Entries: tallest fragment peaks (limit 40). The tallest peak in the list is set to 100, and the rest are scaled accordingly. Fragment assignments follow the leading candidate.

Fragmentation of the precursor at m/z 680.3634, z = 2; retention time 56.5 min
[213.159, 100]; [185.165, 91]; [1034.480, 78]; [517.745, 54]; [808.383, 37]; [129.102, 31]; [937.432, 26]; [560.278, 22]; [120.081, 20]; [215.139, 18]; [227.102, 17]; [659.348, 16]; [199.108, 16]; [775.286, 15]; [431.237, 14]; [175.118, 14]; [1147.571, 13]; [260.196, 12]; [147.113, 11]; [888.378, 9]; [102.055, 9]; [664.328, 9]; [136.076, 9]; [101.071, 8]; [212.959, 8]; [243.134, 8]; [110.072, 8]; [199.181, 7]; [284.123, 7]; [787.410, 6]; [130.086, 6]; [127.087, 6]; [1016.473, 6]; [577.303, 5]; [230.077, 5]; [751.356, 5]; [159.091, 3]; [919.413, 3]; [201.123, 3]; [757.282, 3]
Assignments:
147.11 → y1
260.20 → y2
577.30 → y5
664.33 → y6
751.36 → y7
808.38 → y8
937.43 → y9
1034.48 → y10
517.75 → y10++
1147.57 → y11
213.16 → b2
129.10 → y1-H2O
130.09 → y1-NH3
560.28 → y5-NH3
919.41 → y9-H2O
1016.47 → y10-H2O
185.17 → a2
199.11 → internal PE-CO
215.14 → internal EL-CO
227.10 → internal PE
243.13 → internal EL
284.12 → internal PEG
102.06 → immonium E
Proposed sequence: VILPEGSSGMELK (0.99)
Modified residues: none
Theoretical neutral mass: 1358.7116 Da
Bond coverage: 9 of 12
From protein: Dolichyl-diphosphooligosaccharide--protein glycosyltransferase subunit 1 (DPMN_005286, A0A9D4MRV9)
Location: 370-382
Neutral mass: 1358.712 Da
Order taken from the database: V1-I2, G9-E11

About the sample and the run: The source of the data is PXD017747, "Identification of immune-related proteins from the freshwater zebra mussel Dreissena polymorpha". Material from Dreissena polymorpha was analysed. The protease here was trypsin. Spectra from Q Exactive HF.